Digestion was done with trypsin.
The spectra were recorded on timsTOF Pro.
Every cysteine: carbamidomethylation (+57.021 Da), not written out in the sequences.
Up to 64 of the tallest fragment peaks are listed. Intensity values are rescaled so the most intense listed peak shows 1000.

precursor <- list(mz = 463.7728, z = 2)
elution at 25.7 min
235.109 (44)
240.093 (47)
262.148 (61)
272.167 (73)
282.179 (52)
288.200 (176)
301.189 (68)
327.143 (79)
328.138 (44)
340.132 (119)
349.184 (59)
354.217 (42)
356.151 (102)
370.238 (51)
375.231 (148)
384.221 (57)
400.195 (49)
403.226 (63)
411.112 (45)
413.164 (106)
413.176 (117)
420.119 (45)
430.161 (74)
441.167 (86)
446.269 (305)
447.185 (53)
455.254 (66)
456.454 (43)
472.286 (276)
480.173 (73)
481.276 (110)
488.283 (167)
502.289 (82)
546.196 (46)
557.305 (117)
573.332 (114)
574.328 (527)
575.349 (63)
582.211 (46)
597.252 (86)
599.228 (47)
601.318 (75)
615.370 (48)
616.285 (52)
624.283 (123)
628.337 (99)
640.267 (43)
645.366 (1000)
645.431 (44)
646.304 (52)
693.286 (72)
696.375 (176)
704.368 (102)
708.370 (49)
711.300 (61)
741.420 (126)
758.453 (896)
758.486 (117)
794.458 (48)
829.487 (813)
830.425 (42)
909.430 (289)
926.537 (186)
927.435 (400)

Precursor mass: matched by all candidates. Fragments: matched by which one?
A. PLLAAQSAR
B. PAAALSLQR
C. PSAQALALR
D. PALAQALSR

D, namely PALAQALSR. b and y ions matched: 1 for A, 2 for B, 2 for C and 9 for D.

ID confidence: 99%
Ion assignments: y2+ 262.15, b3+ 282.18, y3+ 375.23, int ALAQ 384.22, y4+ 446.27, p-NH3++ 455.25, b5+ 481.28, y5-NH3+ 557.31, y5+ 574.33, y6-NH3+ 628.34, y6+ 645.37, y7-NH3+ 741.42, y7+ 758.45, y8+ 829.49, p+ 926.54